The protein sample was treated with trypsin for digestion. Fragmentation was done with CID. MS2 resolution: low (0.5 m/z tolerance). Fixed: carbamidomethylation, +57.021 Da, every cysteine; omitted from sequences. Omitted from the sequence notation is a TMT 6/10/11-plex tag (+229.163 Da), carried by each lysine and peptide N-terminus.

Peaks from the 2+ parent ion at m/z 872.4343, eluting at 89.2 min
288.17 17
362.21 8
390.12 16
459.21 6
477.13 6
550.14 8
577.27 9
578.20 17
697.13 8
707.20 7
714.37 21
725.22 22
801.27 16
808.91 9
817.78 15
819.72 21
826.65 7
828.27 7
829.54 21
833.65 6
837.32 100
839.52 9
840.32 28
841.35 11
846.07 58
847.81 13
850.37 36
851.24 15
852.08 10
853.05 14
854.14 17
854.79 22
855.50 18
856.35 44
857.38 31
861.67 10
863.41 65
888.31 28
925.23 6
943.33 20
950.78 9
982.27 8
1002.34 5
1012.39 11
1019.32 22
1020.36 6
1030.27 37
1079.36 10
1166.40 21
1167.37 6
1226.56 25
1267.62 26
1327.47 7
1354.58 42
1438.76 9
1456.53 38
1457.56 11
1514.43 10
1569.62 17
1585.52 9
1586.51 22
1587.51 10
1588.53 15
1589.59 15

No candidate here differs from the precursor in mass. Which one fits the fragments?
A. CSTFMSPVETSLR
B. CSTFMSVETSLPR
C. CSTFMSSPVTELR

Option C, CSTFMSSPVTELR. Matches among the b and y ions: 15 for A, 13 for B and 19 for C.

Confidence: 99%
Annotated peaks: 288.17 -> y2, 714.37 -> y6, 801.27 -> y7, 888.31 -> y8, 1019.32 -> y9, 1166.40 -> y10, 1267.62 -> y11, 1354.58 -> y12, 390.12 -> b1, 477.13 -> b2, 578.20 -> b3, 725.22 -> b4, 856.35 -> b5, 943.33 -> b6, 1030.27 -> b7, 1226.56 -> b9, 1327.47 -> b10, 1456.53 -> b11, 1569.62 -> b12, 459.21 -> b2-18, 707.20 -> b4-18, 925.23 -> b6-18, 1012.39 -> b7-18, 362.21 -> a1, 550.14 -> a3, 828.27 -> a5, 863.41 -> precursor-18^2+, 857.38 -> b5 13C, 1020.36 -> y9 13C, 1167.37 -> y10 13C, 1457.56 -> b11 13C